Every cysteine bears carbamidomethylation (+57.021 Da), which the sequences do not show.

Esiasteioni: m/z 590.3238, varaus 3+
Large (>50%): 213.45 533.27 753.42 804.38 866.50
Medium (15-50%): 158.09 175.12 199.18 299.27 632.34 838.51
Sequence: RTPIDLGLVGDVGETAR
Assignment confidence: 0.90
PTMs: none
Mass error: +0.9 ppm
Share of listed intensity explained: 76%
Observed mass: 1767.950 Da
Peak labels: y1-NH3 (158.09), y1 (175.12), y5 (533.27), y6 (632.34), b7 (753.42), y8 (804.38), a8 (838.51), b8 (866.50)

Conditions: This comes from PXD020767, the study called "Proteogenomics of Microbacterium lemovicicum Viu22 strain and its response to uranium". The sample analysed here came from Microbacterium sp. LEw-1055. Proteins separated by SDS-PAGE, bands sliced and digested with trypsin; peptides analysed by nanoLC-MS/MS on a Q Exactive HF with a 180-min gradient. Conditions of this sample: strain: Viu22. Proteins were digested with trypsin. Measurements were performed with Q Exactive HF as the instrument.